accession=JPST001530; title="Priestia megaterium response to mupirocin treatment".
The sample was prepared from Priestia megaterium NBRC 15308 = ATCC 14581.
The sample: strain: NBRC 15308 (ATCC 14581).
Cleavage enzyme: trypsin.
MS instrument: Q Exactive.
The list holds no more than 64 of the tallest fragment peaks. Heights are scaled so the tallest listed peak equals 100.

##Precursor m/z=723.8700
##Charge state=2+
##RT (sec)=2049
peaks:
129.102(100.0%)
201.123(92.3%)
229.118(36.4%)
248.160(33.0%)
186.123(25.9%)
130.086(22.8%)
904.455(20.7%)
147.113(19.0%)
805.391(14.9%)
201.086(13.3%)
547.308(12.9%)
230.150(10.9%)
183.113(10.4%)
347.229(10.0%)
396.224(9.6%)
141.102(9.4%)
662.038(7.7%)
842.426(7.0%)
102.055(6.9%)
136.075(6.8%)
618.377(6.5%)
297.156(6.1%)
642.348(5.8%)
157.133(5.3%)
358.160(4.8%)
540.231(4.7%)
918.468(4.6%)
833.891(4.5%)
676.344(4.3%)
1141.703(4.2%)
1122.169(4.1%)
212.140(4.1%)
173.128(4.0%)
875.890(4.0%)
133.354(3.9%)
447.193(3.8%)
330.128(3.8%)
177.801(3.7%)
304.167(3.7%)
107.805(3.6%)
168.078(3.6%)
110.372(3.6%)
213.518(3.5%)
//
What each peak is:
y1: 147.113
y2: 248.160
y3: 347.229
y5: 547.308
y6: 676.344
y7: 805.391
y8: 904.455
b2: 229.118
b3: 358.160
b6: 642.348
y1-H2O: 129.102
y1-NH3: 130.086
y2-H2O: 230.150
a2: 201.123
int GK: 186.123
int EA: 201.086
int EEA: 330.128
immonium E: 102.055
First choice: DLEGKVEEAEVTK - 0.99
Modified residues: none; Formula: C61H103N15O25; Theoretical neutral mass: 1445.7250 Da; Share of listed intensity explained: 77%; Bond coverage: 9 of 12; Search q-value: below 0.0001; Species: Priestia megaterium; Precursor neutral mass: 1445.725 Da